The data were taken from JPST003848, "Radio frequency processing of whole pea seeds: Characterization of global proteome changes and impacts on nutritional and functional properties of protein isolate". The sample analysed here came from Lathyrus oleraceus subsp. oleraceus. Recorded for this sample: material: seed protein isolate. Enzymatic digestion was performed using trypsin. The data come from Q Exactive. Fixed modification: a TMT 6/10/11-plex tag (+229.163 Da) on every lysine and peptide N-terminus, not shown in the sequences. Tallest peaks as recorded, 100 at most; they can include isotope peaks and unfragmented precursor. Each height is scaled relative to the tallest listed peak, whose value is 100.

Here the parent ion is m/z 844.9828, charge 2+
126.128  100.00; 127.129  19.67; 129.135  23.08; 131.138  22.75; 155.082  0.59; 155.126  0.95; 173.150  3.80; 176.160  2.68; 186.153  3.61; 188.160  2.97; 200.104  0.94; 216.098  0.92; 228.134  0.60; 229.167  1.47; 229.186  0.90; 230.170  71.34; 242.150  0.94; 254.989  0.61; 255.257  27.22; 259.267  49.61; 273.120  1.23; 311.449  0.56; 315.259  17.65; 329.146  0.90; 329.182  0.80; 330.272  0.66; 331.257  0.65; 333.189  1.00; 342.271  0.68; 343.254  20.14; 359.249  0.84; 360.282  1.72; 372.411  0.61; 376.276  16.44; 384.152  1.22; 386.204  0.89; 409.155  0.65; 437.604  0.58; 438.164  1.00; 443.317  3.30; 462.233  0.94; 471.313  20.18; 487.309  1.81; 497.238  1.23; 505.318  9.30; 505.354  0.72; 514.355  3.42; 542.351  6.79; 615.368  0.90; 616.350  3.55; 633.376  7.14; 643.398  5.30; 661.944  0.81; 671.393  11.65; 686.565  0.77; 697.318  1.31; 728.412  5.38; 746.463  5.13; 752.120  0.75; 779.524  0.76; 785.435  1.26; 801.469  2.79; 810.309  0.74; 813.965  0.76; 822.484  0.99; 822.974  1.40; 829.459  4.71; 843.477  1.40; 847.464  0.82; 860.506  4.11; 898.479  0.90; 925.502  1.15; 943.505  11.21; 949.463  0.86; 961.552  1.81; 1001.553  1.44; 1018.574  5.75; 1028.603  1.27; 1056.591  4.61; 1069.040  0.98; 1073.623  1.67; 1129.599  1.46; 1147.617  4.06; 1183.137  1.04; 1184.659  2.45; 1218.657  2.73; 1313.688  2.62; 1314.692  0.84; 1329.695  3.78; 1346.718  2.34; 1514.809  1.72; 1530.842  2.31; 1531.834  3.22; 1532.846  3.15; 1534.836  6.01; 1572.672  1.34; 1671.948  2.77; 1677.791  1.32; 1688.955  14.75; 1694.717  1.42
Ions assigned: y1 +K = 376.276, y2 +E = 505.318, y3 +Q = 633.376, y4 +L = 746.463, y5 +N = 860.506, y6 +T = 961.552, y7 +G = 1018.574, y8 +E = 1147.617, y9 +A = 1218.657, y10 +Q = 1346.718, b1 +I = 343.254, b2 +Q = 471.313, b3 +A = 542.351, b4 +E = 671.393, b5 +G = 728.412, b6 +T = 829.459, b7 +N = 943.505, b8 +L = 1056.591, b9 +Q = 1184.659, b10 +E = 1313.688, y1-NH3 = 359.249, y2-H2O = 487.309, y3-H2O = 615.368, y3-NH3 = 616.350, y7-NH3 = 1001.553, y8-H2O = 1129.599, y10-NH3 = 1329.695, b7-H2O = 925.502, a1 = 315.259, a2 = 443.317, a3 = 514.355, a4 = 643.398, a6 = 801.469, parent = 1688.955, int. QA = 200.104, int. TN = 216.098, int. NL = 228.134, int. LQ = 242.150, int. GTN = 273.120, int. QAE = 329.146, int. TNL = 329.182, int. GTNL = 386.204, whole tag = 230.170, reporter = 126.128, reporter = 127.129, reporter = 129.135, reporter = 131.138, b10 isotope = 1314.692
Peptide call: IQAEGTNLQEK (99%)
Modifications: only the fixed ones | Chemical formula: C67[13C]8H127N17[15N]2O24 | Monoisotopic mass: 1687.9510 Da | Share of listed intensity explained: 75% | Bonds covered: 10 of 10 | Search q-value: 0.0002 | Protein match: Seed biotin-containing protein SBP65 (KIW84_057599, A0A9D4X1H4) | Species: Pisum sativum | Stretches of unproven order: none